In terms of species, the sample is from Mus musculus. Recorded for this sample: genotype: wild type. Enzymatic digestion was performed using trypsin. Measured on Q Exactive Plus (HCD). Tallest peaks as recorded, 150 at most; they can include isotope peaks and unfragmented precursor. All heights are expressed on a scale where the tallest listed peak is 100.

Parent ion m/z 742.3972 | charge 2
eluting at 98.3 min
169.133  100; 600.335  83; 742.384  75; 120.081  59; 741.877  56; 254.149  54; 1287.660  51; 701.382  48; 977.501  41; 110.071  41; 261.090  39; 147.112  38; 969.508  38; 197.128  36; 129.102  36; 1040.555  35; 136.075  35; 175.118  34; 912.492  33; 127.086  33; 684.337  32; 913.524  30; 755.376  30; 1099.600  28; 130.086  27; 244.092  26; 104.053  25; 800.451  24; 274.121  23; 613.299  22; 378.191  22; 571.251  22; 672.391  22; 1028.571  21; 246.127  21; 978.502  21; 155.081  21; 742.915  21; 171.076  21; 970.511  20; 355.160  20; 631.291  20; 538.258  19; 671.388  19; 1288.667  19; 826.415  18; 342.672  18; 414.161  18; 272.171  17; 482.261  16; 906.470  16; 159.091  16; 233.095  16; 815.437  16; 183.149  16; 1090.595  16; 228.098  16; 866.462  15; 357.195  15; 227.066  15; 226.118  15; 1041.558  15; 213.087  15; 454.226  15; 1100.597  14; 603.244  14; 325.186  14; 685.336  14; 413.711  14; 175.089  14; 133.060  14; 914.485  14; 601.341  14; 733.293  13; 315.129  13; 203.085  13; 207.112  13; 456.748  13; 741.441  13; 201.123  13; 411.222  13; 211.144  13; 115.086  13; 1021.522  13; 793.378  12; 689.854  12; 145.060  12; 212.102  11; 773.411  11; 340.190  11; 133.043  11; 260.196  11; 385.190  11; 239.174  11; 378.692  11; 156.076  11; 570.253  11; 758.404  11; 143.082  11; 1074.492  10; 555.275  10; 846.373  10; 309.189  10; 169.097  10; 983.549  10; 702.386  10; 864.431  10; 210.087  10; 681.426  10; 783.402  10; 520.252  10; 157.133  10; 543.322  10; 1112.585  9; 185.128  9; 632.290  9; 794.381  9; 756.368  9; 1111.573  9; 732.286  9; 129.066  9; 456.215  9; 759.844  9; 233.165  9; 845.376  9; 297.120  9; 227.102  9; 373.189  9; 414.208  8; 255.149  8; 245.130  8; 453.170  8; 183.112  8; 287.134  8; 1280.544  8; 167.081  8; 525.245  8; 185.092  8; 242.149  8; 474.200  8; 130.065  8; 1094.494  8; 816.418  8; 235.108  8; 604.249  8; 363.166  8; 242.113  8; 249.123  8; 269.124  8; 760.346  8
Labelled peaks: a2 169.133, y5 600.335, b3 254.149, y12 1287.660, y6 701.382, y1 147.112, b2 197.128, y1-H2O 129.102, b7 684.337, y8 913.524, y10 1099.600, y1-NH3 130.086, immonium M 104.053, y7 800.451, b6 571.251, y9 1028.571, int. PEQ 355.160, y12 isotope 1288.667, a4 357.195, int. PEQV 454.226, y10 isotope 1100.597, b7 isotope 685.336, y5 isotope 601.341, b4 385.190, y6 isotope 702.386, b8 783.402
Assignment: PVGMADLVTPEQVK - firm
Elemental formula: C65H110N16O21S | Calculated mass: 1482.7752 Da | Mass error: +3.1 ppm | Bond coverage: 9 of 13 | Protein: Auxilin (Dnajc6, Q80TZ3) | Location: 878-891 | Order not shown by the fragments: P1-V2, P10-V13